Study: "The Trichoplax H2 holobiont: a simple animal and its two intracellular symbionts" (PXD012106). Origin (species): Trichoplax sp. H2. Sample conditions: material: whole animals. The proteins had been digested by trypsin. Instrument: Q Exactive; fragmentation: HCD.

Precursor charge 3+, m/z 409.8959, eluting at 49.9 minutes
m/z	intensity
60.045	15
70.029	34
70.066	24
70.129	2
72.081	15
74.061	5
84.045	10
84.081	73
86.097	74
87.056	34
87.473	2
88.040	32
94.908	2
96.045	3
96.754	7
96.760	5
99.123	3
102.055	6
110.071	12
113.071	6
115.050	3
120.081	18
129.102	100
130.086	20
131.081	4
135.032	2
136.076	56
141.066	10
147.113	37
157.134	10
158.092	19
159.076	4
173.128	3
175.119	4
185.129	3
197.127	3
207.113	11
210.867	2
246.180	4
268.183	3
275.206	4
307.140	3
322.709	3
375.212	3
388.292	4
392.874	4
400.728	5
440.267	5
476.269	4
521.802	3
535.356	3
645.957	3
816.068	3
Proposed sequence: NAYKESFLKK, probability 99%
Modifications: none | Precursor mass error: -0.0 ppm | Explained intensity: 67% | Bond coverage: 6 of 9 | Precursor neutral mass: 1226.666 Da
Fragment matches: 60.05 immonium S; 74.06 y1(2+); 84.05 immonium E-H2O; 84.08 immonium K-NH3; 86.10 immonium L/I; 87.06 a1; 102.06 immonium E; 120.08 immonium F; 129.10 y1-H2O; 130.09 y1-NH3; 136.08 immonium Y; 147.11 y1; 158.09 a2; 268.18 y4(2+); 275.21 y2; 388.29 y3; 440.27 y7(2+); 521.80 y8(2+); 535.36 y4